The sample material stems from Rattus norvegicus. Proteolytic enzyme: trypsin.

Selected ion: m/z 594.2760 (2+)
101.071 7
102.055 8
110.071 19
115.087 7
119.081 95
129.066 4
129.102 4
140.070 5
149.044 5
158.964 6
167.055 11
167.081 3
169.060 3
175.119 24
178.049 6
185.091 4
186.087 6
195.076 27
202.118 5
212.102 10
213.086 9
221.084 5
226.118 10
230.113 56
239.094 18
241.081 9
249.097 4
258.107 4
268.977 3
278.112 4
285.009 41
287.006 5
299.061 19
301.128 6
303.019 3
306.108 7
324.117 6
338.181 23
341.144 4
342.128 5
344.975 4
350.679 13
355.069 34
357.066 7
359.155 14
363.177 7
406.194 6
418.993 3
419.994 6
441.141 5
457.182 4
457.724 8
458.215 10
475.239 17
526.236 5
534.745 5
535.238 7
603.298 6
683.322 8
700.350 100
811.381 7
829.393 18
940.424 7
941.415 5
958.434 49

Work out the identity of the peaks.
ion	m/z
y(5)	700.350
b(2)	230.113
y(7)	958.434
y(1)	175.119
y(2)	338.181
imm H	110.071
y(6)	829.393
y(3)	475.239
b(3)	359.155
y(5)^2	350.679
internal PQ	226.118
y(3)-17	458.215
b(2)-18	212.102
b(2)-17	213.086
y(5)-17	683.322
imm E	102.055
internal PQH	363.177
imm Q	101.071
y(7)-18	940.424
y(6)-18	811.381
y(8)-17^2	535.238
y(4)	603.298
y(6)-18^2	406.194
internal HY	301.128
b(3)-17	342.128
a(2)	202.118
y(7)-17	941.415
internal PQHY	526.236
y(8)-18^2	534.745
b(3)-18	341.144
internal QE	258.107

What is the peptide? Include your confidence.
TQEEPQHYR
Match probability: 99%

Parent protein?
Submandibular gland secretory Glx-rich protein CB (Grpcb, P08462), residues 206 to 214; it is shared, with other genes numbering 1.

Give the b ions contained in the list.
b2 and b3.